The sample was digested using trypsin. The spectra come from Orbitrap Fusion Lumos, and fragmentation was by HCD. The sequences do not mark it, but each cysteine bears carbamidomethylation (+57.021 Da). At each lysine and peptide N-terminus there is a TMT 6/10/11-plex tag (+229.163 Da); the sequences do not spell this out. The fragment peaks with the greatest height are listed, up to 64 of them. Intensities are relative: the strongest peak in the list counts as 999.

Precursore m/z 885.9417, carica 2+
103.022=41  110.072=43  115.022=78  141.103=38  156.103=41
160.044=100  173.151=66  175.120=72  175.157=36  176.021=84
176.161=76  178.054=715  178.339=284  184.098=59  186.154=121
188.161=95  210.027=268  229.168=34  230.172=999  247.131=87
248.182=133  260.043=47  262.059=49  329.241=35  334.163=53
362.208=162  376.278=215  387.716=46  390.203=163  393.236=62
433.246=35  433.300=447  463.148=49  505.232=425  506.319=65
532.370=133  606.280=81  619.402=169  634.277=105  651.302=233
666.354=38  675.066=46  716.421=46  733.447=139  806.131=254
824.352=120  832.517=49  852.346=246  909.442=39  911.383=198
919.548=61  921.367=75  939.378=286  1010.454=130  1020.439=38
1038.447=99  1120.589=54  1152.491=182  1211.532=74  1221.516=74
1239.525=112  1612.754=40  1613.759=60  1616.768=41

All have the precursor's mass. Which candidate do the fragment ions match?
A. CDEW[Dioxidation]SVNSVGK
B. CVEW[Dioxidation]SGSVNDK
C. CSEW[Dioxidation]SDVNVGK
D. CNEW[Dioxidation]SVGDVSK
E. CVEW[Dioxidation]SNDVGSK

Answer: A (CDEW[Dioxidation]SVNSVGK). Matched b and y ions stand at 15 for A, 2 for B, 8 for C, 2 for D and 4 for E.

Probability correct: 0.90
Peak assignments:
230.172: cleaved tag
433.300: y(2)
505.232: b(2)
939.378: b(5)
852.346: b(4)
376.278: y(1)
911.383: a(5)
1152.491: b(7)
619.402: y(4)
390.203: b(1)
362.208: a(1)
733.447: y(5)
532.370: y(3)
1010.454: a(6)
824.352: a(4)
1239.525: b(8)
634.277: b(3)
1038.447: b(6)
606.280: a(3)
921.367: b(5)-H2O
1211.532: a(8)
1221.516: b(8)-H2O
919.548: y(7)
1120.589: y(8)-NH3
463.148: int. DEW[Dioxidation]
832.517: y(6)
716.421: y(5)-NH3
1020.439: b(6)-H2O